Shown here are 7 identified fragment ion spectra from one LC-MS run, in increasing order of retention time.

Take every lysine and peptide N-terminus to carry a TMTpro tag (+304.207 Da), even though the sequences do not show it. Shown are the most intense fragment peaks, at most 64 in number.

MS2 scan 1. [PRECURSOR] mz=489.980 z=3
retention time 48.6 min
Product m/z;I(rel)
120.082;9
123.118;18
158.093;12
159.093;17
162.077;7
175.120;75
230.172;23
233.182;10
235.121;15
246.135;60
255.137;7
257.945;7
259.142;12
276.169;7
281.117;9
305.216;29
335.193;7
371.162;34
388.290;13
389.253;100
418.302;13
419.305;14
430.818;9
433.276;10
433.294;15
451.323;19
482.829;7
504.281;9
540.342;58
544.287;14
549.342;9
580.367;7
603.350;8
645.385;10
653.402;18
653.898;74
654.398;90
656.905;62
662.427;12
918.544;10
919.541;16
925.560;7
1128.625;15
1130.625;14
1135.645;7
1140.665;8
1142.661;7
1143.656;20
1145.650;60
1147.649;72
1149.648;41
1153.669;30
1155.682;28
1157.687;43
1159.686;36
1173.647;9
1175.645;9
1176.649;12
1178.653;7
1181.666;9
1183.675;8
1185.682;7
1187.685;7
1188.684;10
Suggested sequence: QKVDLTR
Confidence in the match: 0.99
Matched intensity: 24%
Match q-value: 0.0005
Measured neutral mass: 1466.918 Da
Residues the ladder does not order: none
Peak annotations: y1-NH3 158.093; y1 175.120; y2-NH3 259.142; y2 276.169; tag ion 305.216; y3 389.253; b1 433.276; b2++ 433.294; b3++ 482.829; y4 504.281; b4++ 540.342; y5 603.350

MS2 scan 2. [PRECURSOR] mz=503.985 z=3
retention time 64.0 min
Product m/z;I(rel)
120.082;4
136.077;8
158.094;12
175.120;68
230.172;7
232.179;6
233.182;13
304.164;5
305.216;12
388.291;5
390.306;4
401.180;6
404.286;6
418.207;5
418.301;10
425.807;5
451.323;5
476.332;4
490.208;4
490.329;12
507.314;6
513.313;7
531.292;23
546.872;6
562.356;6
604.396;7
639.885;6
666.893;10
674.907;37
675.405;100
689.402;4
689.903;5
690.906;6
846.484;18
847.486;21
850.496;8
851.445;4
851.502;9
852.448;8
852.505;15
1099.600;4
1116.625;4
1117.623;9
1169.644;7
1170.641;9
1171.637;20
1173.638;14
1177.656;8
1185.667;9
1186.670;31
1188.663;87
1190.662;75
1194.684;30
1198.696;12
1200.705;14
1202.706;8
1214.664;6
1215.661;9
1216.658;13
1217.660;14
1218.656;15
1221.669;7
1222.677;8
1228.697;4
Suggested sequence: IKELNER
Confidence in the match: 0.85
Alternative assignments: LKELNER [0.05]; IKEINER [0.05]
Matched intensity: 18%
Measured neutral mass: 1508.933 Da
Residues the ladder does not order: none
Peak annotations, assuming the first: y1-NH3 158.094; y1 175.120; y2 304.164; tag ion 305.216; a1 390.306; y3-NH3 401.180; y3 418.207; b1 418.301; b2++ 425.807; b3++ 490.329; y4 531.292; b4++ 546.872

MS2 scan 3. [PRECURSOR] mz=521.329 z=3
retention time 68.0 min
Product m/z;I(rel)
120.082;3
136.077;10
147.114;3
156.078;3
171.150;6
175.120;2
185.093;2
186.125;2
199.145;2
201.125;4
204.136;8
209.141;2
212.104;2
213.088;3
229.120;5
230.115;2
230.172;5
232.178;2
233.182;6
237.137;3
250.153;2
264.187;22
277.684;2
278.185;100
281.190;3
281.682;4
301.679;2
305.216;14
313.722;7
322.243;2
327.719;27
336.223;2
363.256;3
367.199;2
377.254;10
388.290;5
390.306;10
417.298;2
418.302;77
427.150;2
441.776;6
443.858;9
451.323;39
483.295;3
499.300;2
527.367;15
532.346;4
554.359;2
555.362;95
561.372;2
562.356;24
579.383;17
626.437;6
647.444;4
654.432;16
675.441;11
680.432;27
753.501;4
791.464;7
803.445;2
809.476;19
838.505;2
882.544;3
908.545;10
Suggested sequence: LHVVETQK
Confidence in the match: 0.99
Matched intensity: 80%
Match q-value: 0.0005
Protein: Dixin (Dixdc1, Q80Y83)
Measured neutral mass: 1560.965 Da
Residues the ladder does not order: none
Peak annotations: int VV-CO 171.150; int VV 199.145; int VE-CO 201.125; int HV-CO 209.141; int TQ-H2O 212.104; int VE 229.120; int TQ 230.115; int HV 237.137; b2++ 278.185; y2-NH3++ 281.682; tag ion 305.216; b3++ 327.719; b4++ 377.254; a1 390.306; b1 418.302; b5++ 441.776; y1 451.323; b6-H2O++ 483.295; a2 527.367; b2 555.362; y2-H2O 561.372; y2-NH3 562.356; y2 579.383; a3 626.437; b3 654.432; y3 680.432; b4 753.501; y4-H2O 791.464; y4 809.476; b5 882.544; y5 908.545

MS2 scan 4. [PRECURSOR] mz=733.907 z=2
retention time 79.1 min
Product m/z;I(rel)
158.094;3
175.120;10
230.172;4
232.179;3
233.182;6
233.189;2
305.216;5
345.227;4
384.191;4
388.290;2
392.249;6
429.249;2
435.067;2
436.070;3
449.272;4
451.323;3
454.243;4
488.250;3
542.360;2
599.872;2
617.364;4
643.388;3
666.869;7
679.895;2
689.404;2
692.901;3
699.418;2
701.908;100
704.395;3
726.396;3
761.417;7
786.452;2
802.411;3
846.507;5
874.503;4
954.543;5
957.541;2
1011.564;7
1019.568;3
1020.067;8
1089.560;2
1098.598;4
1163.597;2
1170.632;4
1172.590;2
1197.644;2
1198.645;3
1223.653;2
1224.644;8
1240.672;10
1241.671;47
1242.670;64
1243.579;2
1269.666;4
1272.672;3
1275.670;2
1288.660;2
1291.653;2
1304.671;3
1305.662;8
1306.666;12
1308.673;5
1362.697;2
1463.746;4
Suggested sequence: SGPASGLM[+15.9949]TLGR
Confidence in the match: 0.90
Matched intensity: 39%
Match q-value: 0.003
Protein: Disks large-associated protein 4 (Dlgap4, B1AZP2)
Measured neutral mass: 1465.799 Da
Residues the ladder does not order: P3-A4, M8-T9, L10-G11
Peak annotations: y1-NH3 158.094; y1 175.120; tag ion 305.216; y3 345.227; b1 392.249; y4-NH3 429.249; b2 449.272; b4 617.364; y7-CH4SO 699.418; prec-CH4SO++ 701.908; b5 704.395; b6 761.417; y8-CH4SO 786.452; a7 846.507; b7 874.503; y10-CH4SO 954.543; b8-CH4SO 957.541; y11-CH4SO 1011.564

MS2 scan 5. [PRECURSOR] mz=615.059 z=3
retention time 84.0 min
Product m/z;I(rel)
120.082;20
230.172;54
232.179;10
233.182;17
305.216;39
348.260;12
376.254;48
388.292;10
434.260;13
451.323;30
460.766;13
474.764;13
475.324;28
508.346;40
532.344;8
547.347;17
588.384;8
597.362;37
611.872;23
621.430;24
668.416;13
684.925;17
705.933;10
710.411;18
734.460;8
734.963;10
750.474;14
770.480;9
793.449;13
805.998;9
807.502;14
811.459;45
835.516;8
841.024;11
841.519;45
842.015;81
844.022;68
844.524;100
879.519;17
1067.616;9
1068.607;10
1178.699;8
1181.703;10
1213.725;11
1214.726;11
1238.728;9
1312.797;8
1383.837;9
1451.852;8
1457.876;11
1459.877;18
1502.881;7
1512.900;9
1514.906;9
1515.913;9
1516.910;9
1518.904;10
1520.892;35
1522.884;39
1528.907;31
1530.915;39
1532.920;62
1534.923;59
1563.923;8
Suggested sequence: AVGKEELGK
Confidence in the match: 0.99
Matched intensity: 24%
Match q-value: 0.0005
Protein: Hypoxia up-regulated protein 1 (Hyou1, Q9JKR6)
Measured neutral mass: 1842.155 Da
Residues the ladder does not order: none
Peak annotations: tag ion 305.216; a1 348.260; b1 376.254; y1 451.323; b2 475.324; y2 508.346; b3 532.344; b5++ 547.347; b6++ 611.872; y3 621.430; b7++ 668.416; y7++ 684.925; y8++ 734.460; y8++ isotope 734.963; y4 750.474; y5 879.519

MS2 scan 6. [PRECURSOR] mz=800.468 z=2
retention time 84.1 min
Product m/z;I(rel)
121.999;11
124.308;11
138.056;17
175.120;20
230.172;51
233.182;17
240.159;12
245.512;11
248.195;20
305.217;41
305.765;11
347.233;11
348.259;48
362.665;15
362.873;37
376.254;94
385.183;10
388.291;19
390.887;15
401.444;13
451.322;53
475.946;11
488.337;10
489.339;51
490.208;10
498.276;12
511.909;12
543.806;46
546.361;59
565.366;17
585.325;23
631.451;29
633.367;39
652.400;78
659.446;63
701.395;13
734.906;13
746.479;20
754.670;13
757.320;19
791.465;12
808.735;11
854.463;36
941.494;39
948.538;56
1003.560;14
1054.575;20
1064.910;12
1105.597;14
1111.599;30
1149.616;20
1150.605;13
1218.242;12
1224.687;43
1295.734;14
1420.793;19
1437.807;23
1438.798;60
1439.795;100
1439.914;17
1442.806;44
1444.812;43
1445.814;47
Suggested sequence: ALGISSDSNK
Confidence in the match: 0.99
Matched intensity: 46%
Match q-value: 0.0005
Protein: Triple functional domain protein (Trio, Q0KL02)
Measured neutral mass: 1598.921 Da
Residues the ladder does not order: S6-D7
Peak annotations: tag ion 305.217; a1 348.259; b1 376.254; y1 451.322; b2 489.339; b3 546.361; y2 565.366; a4 631.451; y3 652.400; b4 659.446; b5 746.479; prec-H2O++ 791.465; y5 854.463; y6 941.494; b7 948.538; y7 1054.575; y8 1111.599; b9 1149.616; y9 1224.687

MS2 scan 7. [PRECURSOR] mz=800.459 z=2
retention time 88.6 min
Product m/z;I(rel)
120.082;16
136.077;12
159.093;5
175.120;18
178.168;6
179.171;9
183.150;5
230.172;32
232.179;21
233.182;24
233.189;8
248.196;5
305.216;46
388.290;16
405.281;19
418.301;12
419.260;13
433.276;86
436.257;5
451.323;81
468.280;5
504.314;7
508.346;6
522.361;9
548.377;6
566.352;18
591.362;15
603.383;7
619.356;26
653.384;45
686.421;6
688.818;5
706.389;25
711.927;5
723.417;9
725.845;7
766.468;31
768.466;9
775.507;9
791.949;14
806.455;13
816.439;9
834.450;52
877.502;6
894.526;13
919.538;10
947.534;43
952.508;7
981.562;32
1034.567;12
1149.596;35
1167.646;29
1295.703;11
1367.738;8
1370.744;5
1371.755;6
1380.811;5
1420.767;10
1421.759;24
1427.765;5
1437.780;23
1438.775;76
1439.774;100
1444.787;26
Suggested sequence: QWSQLSDK
Confidence in the match: 0.99
Matched intensity: 53%
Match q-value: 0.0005
Protein: Nucleolar transcription factor 1 (Ubtf, P25976)
Measured neutral mass: 1598.903 Da
Residues the ladder does not order: none
Peak annotations: immonium W 159.093; tag ion 305.216; a1 405.281; b1 433.276; y1 451.323; y2 566.352; a2 591.362; b2 619.356; y3 653.384; b3 706.389; y4 766.468; prec-NH3++ 791.949; a4 806.455; b4-H2O 816.439; b4 834.450; y5-NH3 877.502; y5 894.526; a5 919.538; b5 947.534; y6 981.562; b6 1034.567; b7 1149.596; y7 1167.646

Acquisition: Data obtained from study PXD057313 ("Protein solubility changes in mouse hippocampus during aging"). The sample under study is from Mus musculus. Recorded for this sample: run type: fraction series; material: hippocampus; fraction: 6. For digestion, trypsin was used. Fragmentation: HCD; instrument: Orbitrap Exploris 480.